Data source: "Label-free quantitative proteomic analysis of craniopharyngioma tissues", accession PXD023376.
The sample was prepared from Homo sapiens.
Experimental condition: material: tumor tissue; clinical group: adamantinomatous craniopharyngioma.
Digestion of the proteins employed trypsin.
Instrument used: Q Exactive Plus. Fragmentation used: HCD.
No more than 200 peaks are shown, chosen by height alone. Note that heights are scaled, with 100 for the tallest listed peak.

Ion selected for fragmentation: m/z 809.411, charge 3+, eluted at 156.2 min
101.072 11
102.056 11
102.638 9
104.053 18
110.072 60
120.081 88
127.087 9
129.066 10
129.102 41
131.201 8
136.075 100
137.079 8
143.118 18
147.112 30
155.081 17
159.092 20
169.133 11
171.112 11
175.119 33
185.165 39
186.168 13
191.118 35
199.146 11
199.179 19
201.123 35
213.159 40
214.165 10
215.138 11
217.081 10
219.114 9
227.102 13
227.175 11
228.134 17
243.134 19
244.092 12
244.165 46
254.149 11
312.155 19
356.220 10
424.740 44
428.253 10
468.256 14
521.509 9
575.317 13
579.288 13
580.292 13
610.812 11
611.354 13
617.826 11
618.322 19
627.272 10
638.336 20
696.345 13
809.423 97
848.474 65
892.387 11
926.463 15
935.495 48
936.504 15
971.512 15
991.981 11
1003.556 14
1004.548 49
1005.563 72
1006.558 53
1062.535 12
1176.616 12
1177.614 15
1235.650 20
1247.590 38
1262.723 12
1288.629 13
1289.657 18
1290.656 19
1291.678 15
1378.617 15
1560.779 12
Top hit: KGLEFPMTDLDMLSPIHTPQR
Confidence: strong
Theoretical neutral mass: 2425.2134 Da; Matched intensity: 30%; Cleavages seen: 9 of 20; Protein: Target of Myb1 membrane trafficking protein (TOM1, O60784); Protein positions: 147-167
Peak annotations: {"175.119": "y1", "638.336": "y5", "848.474": "y7", "424.740": "y7²⁺", "935.495": "y8", "468.256": "y8²⁺", "926.463": "y16²⁺", "428.253": "b4", "575.317": "b5", "1247.590": "b11", "1378.617": "b12", "1062.535": "b19²⁺", "101.072": "Q immonium", "102.056": "E immonium", "104.053": "M immonium", "110.072": "H immonium", "120.081": "F immonium", "936.504": "y8 13C"}